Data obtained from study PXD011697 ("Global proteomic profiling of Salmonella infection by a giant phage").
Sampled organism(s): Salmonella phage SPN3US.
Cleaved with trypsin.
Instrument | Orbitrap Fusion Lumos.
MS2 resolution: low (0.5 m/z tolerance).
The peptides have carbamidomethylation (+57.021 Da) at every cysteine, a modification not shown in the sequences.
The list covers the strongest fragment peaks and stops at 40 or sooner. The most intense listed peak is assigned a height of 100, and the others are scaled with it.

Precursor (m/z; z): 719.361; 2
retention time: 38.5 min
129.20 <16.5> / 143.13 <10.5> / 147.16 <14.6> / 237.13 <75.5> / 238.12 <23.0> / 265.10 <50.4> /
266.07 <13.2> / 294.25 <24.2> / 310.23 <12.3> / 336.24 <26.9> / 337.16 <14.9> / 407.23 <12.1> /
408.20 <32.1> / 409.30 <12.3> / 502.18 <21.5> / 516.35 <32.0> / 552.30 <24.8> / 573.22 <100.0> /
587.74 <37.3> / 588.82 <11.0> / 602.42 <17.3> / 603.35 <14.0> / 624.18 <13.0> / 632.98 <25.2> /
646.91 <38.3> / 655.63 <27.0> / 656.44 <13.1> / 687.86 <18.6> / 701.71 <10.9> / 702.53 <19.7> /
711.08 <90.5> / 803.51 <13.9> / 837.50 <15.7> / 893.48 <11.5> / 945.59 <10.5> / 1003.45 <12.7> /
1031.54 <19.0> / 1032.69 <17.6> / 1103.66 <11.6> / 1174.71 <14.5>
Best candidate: TYAASKAE(+14.02)GHNFK (confidence 0.80); alternatively TYAASK(+14.02)AEGHNFK (confidence 0.10)
Positional isomers that this scan does not fully resolve.
Annotation under the best match:
147.16	y1
294.25	y2
408.20	y3
602.42	y5
1031.54	y9
516.35	y9²⁺
587.74	y11²⁺
265.10	b2
336.24	b3
407.23	b4
893.48	b9
573.22	b11²⁺
129.20	y1-H2O
237.13	a2
409.30	y3 isotope